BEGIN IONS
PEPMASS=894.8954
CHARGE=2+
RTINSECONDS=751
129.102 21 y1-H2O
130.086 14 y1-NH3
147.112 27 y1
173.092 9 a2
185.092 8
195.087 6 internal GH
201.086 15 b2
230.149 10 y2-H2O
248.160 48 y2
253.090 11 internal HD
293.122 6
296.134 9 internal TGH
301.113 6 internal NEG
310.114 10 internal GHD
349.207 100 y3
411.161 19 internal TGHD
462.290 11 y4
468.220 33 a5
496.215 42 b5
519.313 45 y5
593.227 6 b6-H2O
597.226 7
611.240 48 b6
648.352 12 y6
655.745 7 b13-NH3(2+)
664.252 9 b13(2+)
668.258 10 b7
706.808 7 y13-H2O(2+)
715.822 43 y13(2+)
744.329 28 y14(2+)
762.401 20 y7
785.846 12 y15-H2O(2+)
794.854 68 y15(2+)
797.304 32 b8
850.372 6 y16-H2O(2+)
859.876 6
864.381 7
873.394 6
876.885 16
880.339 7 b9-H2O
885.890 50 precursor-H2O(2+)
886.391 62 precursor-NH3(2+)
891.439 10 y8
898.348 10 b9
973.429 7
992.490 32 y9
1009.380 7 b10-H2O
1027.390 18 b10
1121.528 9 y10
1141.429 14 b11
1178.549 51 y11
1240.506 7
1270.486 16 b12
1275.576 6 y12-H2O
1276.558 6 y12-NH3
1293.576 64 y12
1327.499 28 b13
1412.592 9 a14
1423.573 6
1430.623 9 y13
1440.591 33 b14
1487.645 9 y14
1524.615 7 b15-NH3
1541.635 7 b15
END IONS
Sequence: AETGHDGETENEGITTK (very strong)
Modifications: none
Molecular formula: C71H113N21O33
Calculated mass: 1787.7810 Da
Precursor error: -2.6 ppm
Intensity explained: 94%
Backbone bonds with an ion: 15 of 16
Protein: Telomere-associated protein RIF1 (RIF1, Q5UIP0)
Position in protein: 2031-2047
Species: Homo sapiens

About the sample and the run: The sample derives from Homo sapiens. Conditions of this sample: strain: K562; treatment: none (nuclear proteome); extract: nuclear extract, FASP digest; method: label-free, SAX fractionation; fraction: SAX pH 6. Which fragmentation method? HCD.